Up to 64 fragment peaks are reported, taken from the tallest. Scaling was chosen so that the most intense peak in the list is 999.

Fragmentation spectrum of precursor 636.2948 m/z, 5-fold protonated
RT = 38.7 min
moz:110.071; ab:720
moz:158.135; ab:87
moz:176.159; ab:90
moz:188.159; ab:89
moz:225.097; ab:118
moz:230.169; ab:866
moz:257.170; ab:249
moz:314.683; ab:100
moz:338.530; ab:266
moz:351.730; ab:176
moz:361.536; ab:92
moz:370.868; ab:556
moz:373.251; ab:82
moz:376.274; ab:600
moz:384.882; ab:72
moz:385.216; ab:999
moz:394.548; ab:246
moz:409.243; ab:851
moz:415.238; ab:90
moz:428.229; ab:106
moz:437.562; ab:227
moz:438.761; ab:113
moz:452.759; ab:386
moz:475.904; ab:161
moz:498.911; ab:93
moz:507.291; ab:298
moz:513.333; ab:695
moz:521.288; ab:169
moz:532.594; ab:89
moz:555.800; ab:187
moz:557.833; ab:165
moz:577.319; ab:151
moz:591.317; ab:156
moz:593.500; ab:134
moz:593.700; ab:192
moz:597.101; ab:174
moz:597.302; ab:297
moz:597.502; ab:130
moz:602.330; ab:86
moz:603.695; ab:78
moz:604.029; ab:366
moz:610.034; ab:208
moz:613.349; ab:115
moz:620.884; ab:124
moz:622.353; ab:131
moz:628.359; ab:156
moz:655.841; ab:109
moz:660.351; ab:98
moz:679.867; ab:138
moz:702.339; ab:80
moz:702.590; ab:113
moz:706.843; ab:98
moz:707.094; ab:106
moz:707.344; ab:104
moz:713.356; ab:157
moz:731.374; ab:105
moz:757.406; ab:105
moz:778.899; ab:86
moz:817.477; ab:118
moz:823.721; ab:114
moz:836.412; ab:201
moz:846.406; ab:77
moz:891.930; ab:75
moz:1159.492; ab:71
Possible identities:
1. [+229.1629]-K[+229.1629]DDSHS[+79.9663]AEDS[+79.9663]EDEK[+229.1629]EDHK[+229.1629] [0.99]
Calculated monoisotopic mass: 3176.4360 Da | Error: +0.5 ppm | Share of listed intensity explained: 52% | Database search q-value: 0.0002 | Protein match: Nuclear ubiquitous casein and cyclin-dependent kinase substrate 1 (NUCKS1, Q9H1E3) | Location: 70-87 | Observed mass: 3176.438 Da | Order not fixed by the main ion series: K1-D2, S6-E11
Ions assigned: 376.27 = y1, 513.33 = y2, 257.17 = y2^2, 628.36 = y3, 314.68 = y3^2, 757.41 = y4, 557.83 = y5^2, 622.35 = y6^2, 415.24 = y6^3, 679.87 = y7^2, 351.73 = b2^2, 817.48 = b3, 409.24 = b3^2, 452.76 = b4^2, 521.29 = b5^2, 613.35 = y6-18^2, 778.90 = y9-98^2, 836.41 = y10-98^2, 555.80 = b6-98^2, 591.32 = b7-98^2, 655.84 = b8-98^2, 713.36 = b9-98^2, 225.10 = SH internal, 602.33 = DEK[+229.1629] internal, 731.37 = EDEK[+229.1629] internal, 110.07 = immonium H, 230.17 = cleaved tag

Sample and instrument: Organism(s): Homo sapiens. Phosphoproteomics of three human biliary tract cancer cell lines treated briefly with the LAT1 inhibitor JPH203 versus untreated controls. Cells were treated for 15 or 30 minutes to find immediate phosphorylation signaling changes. Sample details: material: biliary tract cancer cells; strain: KKU-100; time: 30 min; extract: Fe(III)-IMAC phosphopeptide enrichment. Proteins were cut into peptides with trypsin. These spectra were measured on Q Exactive.